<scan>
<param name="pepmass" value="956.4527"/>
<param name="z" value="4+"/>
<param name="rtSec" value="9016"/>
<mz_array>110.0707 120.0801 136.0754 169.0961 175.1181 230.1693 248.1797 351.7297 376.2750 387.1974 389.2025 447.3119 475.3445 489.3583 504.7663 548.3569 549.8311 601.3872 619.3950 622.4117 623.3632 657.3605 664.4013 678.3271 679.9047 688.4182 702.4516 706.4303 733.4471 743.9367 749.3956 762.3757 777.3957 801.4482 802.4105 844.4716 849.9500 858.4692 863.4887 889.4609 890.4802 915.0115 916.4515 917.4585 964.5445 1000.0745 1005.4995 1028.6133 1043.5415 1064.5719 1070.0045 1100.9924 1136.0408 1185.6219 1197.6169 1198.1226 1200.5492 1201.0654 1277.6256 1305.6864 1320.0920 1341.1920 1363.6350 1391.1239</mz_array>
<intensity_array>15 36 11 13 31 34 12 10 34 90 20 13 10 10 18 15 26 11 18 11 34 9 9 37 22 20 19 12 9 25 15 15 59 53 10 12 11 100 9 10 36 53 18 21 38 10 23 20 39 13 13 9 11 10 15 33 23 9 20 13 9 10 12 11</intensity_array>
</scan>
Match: [TMT6plex]-DGEFVLDSGAGFGAADAGRDPDC[Carbamidomethyl]GAAAPALFLDPDR
P(correct): 90%
PTMs: a TMT 6/10/11-plex tag on the N-terminus and carbamidomethylation on C23
Elemental formula: C162[13C]4H249N44[15N]O57S
Intensity explained: 33%
Protein: Protein amnionless (AMN, A0ABI7X4M4)
Position in protein: 74-109
Stretches of unproven order: D1-F4, S8-G11, F12-A25, P28-L30, F31-D33, P34-D35
Fragment matches: 175.1181 (y_1), 387.1974 (y_3), 762.3757 (y_6), 1043.5415 (y_9), 1185.6219 (y_11), 678.3271 (b_4), 777.3957 (b_5), 890.4802 (b_6), 1005.4995 (b_7), 1277.6256 (b_11), 749.3956 (a_5), 657.3605 (internal PALFLD), 120.0801 (Imm-F), 230.1693 (tag ion)

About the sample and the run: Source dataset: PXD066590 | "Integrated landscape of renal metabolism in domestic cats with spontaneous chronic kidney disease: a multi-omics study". The sample originates from Felis catus. Sample details: material: kidney cortex. Digested with trypsin. Acquisition instrument: Orbitrap Fusion Lumos.